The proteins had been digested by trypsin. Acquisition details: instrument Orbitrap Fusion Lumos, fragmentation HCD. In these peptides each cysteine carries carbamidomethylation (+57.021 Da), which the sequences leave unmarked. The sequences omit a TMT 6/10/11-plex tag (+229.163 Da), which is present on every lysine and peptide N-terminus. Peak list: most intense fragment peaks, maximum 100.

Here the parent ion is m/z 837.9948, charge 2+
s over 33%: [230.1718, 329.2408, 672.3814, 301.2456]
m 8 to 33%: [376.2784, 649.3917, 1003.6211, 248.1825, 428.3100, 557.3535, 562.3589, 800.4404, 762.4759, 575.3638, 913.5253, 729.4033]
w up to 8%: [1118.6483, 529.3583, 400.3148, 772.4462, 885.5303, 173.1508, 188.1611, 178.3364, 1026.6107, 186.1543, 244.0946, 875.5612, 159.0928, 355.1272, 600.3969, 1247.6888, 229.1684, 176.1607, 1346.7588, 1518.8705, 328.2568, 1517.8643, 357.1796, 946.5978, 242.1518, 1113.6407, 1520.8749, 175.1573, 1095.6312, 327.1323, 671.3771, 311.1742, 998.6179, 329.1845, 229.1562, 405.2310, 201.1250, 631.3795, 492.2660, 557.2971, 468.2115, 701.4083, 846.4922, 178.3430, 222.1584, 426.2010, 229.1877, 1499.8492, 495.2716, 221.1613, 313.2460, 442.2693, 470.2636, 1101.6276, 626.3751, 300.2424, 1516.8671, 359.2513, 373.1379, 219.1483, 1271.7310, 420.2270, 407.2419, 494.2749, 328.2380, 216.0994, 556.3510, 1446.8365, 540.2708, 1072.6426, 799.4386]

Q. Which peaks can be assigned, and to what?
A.
- 376.28: y1
- 562.36: y2
- 649.39: y3
- 762.48: y4
- 875.56: y5
- 946.60: y6
- 1003.62: y7
- 1118.65: y8
- 1247.69: y9
- 1346.76: y10
- 329.24: b1
- 428.31: b2
- 557.35: b3
- 672.38: b4
- 729.40: b5
- 800.44: b6
- 913.53: b7
- 1026.61: b8
- 1113.64: b9
- 359.25: y1-NH3
- 631.38: y3-H2O
- 1101.63: y8-NH3
- 1095.63: b9-H2O
- 301.25: a1
- 400.31: a2
- 529.36: a3
- 701.41: a5
- 772.45: a6
- 885.53: a7
- 998.62: a8
- 201.13: int. LS
- 242.15: int. GAL
- 244.09: int. N[+0.9840]GA
- 357.18: int. N[+0.9840]GAL
- 373.14: int. EN[+0.9840]GA
- 159.09: W immonium
- 230.17: intact tag

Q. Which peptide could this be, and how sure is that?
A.
1. VVEN[+0.9840]GALLSWK | 99%

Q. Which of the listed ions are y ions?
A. y1, y2, y3, y4, y5, y6, y7, y8, y9 and y10.